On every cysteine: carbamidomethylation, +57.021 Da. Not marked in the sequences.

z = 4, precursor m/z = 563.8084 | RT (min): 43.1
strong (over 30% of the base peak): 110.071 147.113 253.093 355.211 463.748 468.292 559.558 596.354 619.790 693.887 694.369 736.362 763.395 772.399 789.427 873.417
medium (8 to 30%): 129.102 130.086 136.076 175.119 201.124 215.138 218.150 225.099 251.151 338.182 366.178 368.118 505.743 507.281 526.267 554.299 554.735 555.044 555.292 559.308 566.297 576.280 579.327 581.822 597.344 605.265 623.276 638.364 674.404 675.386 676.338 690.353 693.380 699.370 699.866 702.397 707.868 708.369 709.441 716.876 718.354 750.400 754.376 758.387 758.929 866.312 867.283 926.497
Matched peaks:
imm. H	110.071
y1-18	129.102
y1-17	130.086
y1	147.113
a2	201.124
y2	218.150
int HS	225.099
int LH	251.151
a3	338.182
y3	355.211
b3	366.178
y4	468.292
prec-18^4+	559.308
prec-17^4+	559.558
y5-17	579.327
y10^2+	581.822
y5	596.354
b5-18	605.265
b5	623.276
y11^2+	638.364
y17^3+	675.386
y12-18^2+	693.380
y12-17^2+	693.887
b12-18^2+	699.370
b12-17^2+	699.866
y12^2+	702.397
b12^2+	708.369
y6	709.441
b6-18	718.354
b6	736.362
y13^2+	758.929
b13-18^2+	763.395
b13^2+	772.399
Best match: EVHEQLLQLHSTQLQLHAK
Confidence: 99%
Next best: n/a
Molecular formula: C99H162N30O30
Calculated monoisotopic mass: 2251.2073 Da
Bonds covered: 14 of 18
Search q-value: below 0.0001
From protein: Golgi-associated PDZ and coiled-coil motif-containing protein (Gopc, Q8BH60)
Protein positions: 119-137
Precursor neutral mass: 2251.204 Da
Order not shown by the fragments: E1-V2, E4-Q5, H10-T12

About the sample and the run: Sample source (organism): Mus musculus. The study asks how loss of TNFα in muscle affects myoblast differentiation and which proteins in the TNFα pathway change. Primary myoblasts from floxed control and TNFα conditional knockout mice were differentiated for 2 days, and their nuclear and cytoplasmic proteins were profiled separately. Experimental condition: material: primary myoblasts; genotype: floxed control (Tnf flox); time: 2 days differentiation; extract: cytoplasmic protein fraction. Enzyme: trypsin. Instrument used: Orbitrap Exploris 480. Fragmentation used: HCD.